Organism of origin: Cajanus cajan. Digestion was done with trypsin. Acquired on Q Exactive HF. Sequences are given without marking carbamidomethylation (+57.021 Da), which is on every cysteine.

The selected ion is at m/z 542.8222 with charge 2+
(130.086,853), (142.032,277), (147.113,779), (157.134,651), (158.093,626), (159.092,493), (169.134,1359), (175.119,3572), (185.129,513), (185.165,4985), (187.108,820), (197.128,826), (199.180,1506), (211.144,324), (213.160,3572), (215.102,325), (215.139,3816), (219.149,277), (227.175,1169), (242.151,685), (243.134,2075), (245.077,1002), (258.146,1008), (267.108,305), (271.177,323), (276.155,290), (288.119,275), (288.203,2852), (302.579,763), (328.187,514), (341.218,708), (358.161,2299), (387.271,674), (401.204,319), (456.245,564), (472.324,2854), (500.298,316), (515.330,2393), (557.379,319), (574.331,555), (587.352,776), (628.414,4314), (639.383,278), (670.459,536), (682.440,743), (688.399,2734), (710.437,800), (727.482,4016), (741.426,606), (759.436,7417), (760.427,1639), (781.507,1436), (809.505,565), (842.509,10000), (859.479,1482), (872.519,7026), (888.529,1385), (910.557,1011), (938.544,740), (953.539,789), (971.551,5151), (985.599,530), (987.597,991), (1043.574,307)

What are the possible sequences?
IEDVLQVLR 99%

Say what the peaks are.
y1-NH3 158.09; y1 175.12; int VL-CO 185.17; int DV-CO 187.11; int VL 213.16; int DV 215.10; a2 215.14; int LQ 242.15; b2 243.13; int ED 245.08; y2-NH3 271.18; y2 288.20; int DVL 328.19; int VLQ 341.22; b3 358.16; y3 387.27; int DVLQ 456.25; y4 515.33; y5 628.41; y6 727.48; y7 842.51; y8-H2O 953.54; y8 971.55